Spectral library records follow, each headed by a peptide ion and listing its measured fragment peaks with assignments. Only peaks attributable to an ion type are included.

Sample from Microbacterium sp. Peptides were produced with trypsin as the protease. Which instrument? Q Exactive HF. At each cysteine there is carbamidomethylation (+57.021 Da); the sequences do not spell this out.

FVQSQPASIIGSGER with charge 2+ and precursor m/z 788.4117
120.081 18 immonium F
175.119 7 y1
198.088 8 internal-QS-H2O
199.181 6 internal-II-CO
216.098 10 internal-QS
219.149 25 a2
227.174 4 internal-II
228.134 3 internal-VQ
247.144 11 b2
344.160 8 y3-NH3
358.181 3 b3-NH3
375.202 16 b3
444.225 3 b4-H2O
462.237 3 b4
505.237 6 y5
618.322 3 y6
818.435 7 y8
986.526 100 y10
1114.590 7 y11
1201.617 20 y12
1329.659 6 y13
Reliability: 0.99

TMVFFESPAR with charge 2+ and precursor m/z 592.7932
112.087 7 immonium R-NH3
120.081 40 immonium F
175.119 30 y1
205.101 79 a2
219.150 21 internal-VF-CO
233.096 100 b2
247.145 7 internal-VF
326.184 4 y3-NH3
332.166 13 b3
430.242 22 y4
559.286 18 y5
706.352 37 y6
853.421 64 y7
952.487 52 y8
Reliability: 0.99